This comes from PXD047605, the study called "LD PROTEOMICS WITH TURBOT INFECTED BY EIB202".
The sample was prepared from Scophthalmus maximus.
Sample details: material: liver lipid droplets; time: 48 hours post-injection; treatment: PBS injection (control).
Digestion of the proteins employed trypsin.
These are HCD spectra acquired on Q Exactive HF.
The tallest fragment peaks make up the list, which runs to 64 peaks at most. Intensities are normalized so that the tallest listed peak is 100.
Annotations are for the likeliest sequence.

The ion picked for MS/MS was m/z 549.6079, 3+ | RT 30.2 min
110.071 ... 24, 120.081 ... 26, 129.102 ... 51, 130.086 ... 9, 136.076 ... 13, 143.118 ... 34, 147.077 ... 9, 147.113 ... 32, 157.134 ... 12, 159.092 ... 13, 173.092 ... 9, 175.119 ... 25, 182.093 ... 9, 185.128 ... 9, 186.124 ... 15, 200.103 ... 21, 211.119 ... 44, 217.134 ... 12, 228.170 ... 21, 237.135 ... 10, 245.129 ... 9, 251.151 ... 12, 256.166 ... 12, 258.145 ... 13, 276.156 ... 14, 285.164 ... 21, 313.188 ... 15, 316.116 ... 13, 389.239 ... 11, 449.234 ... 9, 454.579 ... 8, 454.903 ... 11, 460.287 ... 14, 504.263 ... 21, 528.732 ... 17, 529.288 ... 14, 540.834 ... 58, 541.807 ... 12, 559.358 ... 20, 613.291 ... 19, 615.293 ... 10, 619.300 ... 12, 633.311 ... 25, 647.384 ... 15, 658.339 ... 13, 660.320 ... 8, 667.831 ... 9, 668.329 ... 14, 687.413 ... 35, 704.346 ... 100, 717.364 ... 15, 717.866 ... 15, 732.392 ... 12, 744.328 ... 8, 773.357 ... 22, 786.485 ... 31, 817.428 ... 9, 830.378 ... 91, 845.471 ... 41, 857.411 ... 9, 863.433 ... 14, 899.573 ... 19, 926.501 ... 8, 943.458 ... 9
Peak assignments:
imm F	120.081
y1-H2O	129.102
y1-NH3	130.086
y1	147.113
y2-H2O	258.145
y2	276.156
b2	285.164
int AED	316.116
y3	389.239
y4	504.263
b4	529.288
y5-H2O	615.293
y5	633.311
y6	704.346
b6	773.357
y7	817.428
b7	830.378
b8	943.458
Leading candidate: [+57.0215]-ARPFEDGLAEDIEK
P(correct): 0.65
Other candidates: other, probability 0.35
Precursor neutral mass: 1645.802 Da